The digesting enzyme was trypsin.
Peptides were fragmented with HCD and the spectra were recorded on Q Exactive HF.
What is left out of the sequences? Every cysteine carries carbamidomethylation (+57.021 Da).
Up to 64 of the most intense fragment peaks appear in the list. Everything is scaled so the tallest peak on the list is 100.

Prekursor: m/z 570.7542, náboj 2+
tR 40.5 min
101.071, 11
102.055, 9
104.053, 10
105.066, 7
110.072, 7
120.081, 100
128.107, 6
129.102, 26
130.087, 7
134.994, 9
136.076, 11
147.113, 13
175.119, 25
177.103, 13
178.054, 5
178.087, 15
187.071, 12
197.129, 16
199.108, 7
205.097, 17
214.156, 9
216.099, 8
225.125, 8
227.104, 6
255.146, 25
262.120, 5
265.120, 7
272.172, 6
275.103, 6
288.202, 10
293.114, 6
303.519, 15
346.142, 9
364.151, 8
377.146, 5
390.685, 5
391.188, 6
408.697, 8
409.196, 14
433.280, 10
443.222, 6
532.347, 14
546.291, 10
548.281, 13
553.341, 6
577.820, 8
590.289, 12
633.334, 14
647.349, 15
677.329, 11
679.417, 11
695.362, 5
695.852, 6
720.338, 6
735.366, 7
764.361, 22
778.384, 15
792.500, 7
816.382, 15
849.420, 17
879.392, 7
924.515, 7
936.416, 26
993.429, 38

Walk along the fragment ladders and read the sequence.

The precursor ion (m/z 570.7542, charge 2+) has a neutral mass of 1139.494 Da.

Start at 19.018 (water plus a proton) and follow the y series from the C-terminus:
y1 175.119: +156.101 = R
y2 288.202: +113.083 = L/I
y4 546.291: +258.089 = perhaps E + E
y5 677.329: +131.038 = M
y6 764.361: +87.032 = S
y7 879.392: +115.031 = D
y8 936.416: +57.024 = G
y9 993.429: +57.013 = G
Remainder from the last y ion to MH+: 147.07 = F

In the b series, reading runs from the N-terminus and begins at a proton (1.007):
b2 205.097: +204.090 = a gap (could be F + G, in either order)
b3 262.120: +57.023 = G
b4 377.146: +115.026 = D

Result: FGGDSM{258.089}LR, incomplete where a mass is shown. Any L could be I.

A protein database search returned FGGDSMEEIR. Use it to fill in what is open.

Gap 258.089 -> EE (258.085)
Total: 1139.492 Da calculated, 1139.494 Da from the precursor.

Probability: 99%
Marked peaks:
imm. E: 102.055
imm. M: 104.053
imm. F: 120.081
y1: 175.119
a2: 177.103
b2: 205.097
b3: 262.120
y2: 288.202
b4: 377.146
y4: 546.291
y5: 677.329
y6: 764.361
y7: 879.392
y8: 936.416
y9: 993.429